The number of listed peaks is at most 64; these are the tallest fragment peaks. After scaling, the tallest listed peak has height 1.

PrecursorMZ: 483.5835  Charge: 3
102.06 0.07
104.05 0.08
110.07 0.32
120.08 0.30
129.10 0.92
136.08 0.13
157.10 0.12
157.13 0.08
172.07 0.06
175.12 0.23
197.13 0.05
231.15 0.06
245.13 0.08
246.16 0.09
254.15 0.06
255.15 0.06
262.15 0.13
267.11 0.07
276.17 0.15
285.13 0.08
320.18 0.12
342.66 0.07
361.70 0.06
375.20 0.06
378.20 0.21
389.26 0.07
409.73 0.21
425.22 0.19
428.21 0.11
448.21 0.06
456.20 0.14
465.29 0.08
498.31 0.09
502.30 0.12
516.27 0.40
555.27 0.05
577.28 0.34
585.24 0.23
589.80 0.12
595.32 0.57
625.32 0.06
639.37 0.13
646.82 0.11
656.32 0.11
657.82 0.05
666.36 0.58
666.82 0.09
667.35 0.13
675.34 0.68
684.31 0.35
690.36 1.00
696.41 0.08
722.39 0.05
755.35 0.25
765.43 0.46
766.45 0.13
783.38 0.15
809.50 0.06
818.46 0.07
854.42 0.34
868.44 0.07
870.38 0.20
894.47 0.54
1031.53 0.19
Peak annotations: 102.06 = imm. E | 110.07 = imm. H | 120.08 = imm. F | 129.10 = a2 | 136.08 = imm. Y | 157.10 = b2 | 172.07 = internal GN | 175.12 = y1 | 245.13 = y2-17 | 262.15 = y2 | 267.11 = internal HE | 285.13 = internal FH | 342.66 = b6(2+) | 425.22 = y3 | 456.20 = internal GNFH | 516.27 = y9(2+) | 555.27 = b5 | 589.80 = y10(2+) | 595.32 = y5 | 646.82 = y11(2+) | 656.32 = a6 | 666.36 = y6 | 666.82 = y12-17(2+) | 675.34 = y12(2+) | 684.31 = b6 | 765.43 = y7 | 783.38 = b7 | 854.42 = b8 | 894.47 = y8 | 1031.53 = y9
Leading candidate: VGNFHEVALGYSR
Match probability: 99%
Calculated monoisotopic mass: 1447.7208 Da
Mass error: +5.4 ppm
Share of listed intensity explained: 62%
Protein's organism: Nitratidesulfovibrio vulgaris
Residues whose order the peaks leave open: L9-G10

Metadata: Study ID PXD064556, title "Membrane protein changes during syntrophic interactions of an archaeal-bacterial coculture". Species in the dataset: Nitratidesulfovibrio vulgaris str. Hildenborough and Methanococcus maripaludis S2. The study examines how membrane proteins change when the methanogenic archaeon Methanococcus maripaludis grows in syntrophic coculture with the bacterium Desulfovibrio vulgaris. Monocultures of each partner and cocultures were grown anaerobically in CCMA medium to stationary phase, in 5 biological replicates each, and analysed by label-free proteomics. Proteolysis was carried out with trypsin. How were the spectra acquired? On Orbitrap Exploris 480, using HCD.